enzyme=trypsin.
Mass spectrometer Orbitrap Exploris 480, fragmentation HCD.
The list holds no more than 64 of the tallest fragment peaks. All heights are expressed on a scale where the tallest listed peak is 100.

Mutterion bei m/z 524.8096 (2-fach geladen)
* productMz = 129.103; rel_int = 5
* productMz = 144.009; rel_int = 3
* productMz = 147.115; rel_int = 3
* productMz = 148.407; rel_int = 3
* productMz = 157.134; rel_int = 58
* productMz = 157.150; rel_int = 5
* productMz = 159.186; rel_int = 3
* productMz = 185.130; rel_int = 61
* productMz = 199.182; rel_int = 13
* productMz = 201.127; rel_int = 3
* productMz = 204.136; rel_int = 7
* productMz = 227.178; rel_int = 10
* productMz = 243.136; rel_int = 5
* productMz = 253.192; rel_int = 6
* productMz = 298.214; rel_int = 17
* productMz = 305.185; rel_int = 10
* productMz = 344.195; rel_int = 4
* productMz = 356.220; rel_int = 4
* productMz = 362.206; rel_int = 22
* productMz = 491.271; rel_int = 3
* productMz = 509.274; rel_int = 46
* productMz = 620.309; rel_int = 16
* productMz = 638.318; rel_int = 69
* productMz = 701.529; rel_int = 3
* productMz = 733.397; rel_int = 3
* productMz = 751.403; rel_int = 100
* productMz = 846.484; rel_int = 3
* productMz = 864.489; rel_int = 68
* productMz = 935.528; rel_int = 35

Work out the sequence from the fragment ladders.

The precursor has m/z 524.8096 and charge 2+, which gives a neutral mass of 1047.605 Da.

y ions: C-terminus first, starting mass water plus a proton (19.018):
y1 147.115: +128.097 = K
y2 204.136: +57.021 = G
y3 305.185: +101.049 = T
y4 362.206: +57.021 = G
y5 509.274: +147.068 = F
y6 638.318: +129.044 = E
y7 751.403: +113.085 = L/I
y8 864.489: +113.086 = L/I
y9 935.528: +71.039 = A
Last y ion to MH+: 113.08 = L/I

With a proton (1.007) as the starting point, the b ladder from the N-terminus reads:
b2 185.130: +184.123 = a gap, perhaps A + L/I
b3 298.214: +113.084 = L/I

It matches LAILEFGTGK, which is 1047.596 Da by calculation. Telling L from I takes more than these masses.

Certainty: confident
Identified fragments:
129.103 y1-H2O
147.115 y1
157.134 a2
185.130 b2
199.182 internal-IL-CO
204.136 y2
227.178 internal-IL
243.136 internal-LE
298.214 b3
305.185 y3
344.195 y4-H2O
356.220 internal-ILE
362.206 y4
509.274 y5
620.309 y6-H2O
638.318 y6
733.397 y7-H2O
751.403 y7
846.484 y8-H2O
864.489 y8
935.528 y9